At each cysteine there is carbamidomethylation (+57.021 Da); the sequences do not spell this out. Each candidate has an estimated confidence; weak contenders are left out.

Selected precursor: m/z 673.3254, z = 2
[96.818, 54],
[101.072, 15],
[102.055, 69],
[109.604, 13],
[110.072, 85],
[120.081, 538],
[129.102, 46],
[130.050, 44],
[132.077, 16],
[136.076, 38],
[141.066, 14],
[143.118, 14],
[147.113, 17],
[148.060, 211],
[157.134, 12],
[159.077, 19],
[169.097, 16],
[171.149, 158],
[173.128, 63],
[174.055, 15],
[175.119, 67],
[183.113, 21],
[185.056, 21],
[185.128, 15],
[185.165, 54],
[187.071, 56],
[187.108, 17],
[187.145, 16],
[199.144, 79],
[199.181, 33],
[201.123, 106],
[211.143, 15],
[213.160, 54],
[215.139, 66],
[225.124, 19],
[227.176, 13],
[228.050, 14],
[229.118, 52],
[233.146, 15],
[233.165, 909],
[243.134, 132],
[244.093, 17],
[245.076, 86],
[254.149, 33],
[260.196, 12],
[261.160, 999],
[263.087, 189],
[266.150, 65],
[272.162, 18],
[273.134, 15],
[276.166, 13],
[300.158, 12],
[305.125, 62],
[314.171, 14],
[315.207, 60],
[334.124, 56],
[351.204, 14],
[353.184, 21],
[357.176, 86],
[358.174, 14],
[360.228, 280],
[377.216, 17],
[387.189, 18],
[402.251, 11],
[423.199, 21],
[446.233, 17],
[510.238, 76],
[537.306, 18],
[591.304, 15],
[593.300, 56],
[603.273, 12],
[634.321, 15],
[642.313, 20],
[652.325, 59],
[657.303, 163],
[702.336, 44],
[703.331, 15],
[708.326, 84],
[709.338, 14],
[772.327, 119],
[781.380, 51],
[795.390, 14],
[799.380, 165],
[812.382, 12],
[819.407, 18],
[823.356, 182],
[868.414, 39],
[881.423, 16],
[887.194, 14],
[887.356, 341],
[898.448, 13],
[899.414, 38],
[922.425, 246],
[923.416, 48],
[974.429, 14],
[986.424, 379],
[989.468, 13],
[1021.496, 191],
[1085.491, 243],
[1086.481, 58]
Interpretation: FLVVDDFSTM[Oxidation]R (almost certain)
Elemental formula: C60H92N14O19S
Theoretical neutral mass: 1344.6384 Da
Error: -1.6 ppm
Share of listed intensity explained: 65%
Peak assignments:
| m/z | ion |
|---|---|
| 120.081 | immonium F |
| 171.149 | internal VV-CO |
| 175.119 | y1 |
| 185.165 | internal LV-CO |
| 199.144 | internal VV |
| 213.160 | internal LV |
| 233.165 | a2 |
| 261.160 | b2 |
| 305.125 | y2-NH3 |
| 314.171 | internal VVD |
| 360.228 | b3 |
| 423.199 | y3 |
| 446.233 | y4-CH4SO |
| 510.238 | y4 |
| 593.300 | y5-CH4SO |
| 657.303 | y5 |
| 708.326 | y6-CH4SO |
| 772.327 | y6 |
| 823.356 | y7-CH4SO |
| 887.356 | y7 |
| 922.425 | y8-CH4SO |
| 986.424 | y8 |
| 1021.496 | y9-CH4SO |
| 1085.491 | y9 |

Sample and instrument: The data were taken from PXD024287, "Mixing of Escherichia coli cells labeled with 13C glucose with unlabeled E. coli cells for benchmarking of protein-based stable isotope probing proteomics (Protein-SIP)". The sample was prepared from Escherichia coli. Recorded for this sample: strain: K-12; material: cell pellet; medium: M9 minimal medium with glucose. The proteins were cleaved with trypsin. MS/MS on Q Exactive Plus, fragmentation by HCD.